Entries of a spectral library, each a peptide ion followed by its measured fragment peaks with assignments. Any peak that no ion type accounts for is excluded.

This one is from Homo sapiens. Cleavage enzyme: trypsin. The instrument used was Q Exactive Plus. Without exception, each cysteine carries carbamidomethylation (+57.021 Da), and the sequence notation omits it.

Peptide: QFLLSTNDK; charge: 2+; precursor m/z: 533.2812
120.08|354 [imm(F)]  129.10|411 [y1-H2O]  130.08|189 [y1-NH3]  147.11|260 [y1]  173.13|279 [internal-LS-CO]  199.18|59 [internal-LL-CO]
201.12|64 [internal-LS]  227.18|45 [internal-LL]  248.14|341 [a2]  258.12|317 [b2-H2O]  262.14|249 [y2]  276.13|83 [b2]
359.16|55 [y3-NH3]  371.21|267 [b3-H2O]  372.19|124 [b3-NH3]  376.18|188 [y3]  389.21|133 [b3]  418.16|46 [internal-STND]
459.22|45 [y4-H2O]  477.23|325 [y4]  484.29|88 [b4-H2O]  524.28|464 [precursor-H2O(2+)]  564.26|1000 [y5]  677.35|611 [y6]
790.43|486 [y7]
ID confidence: 99%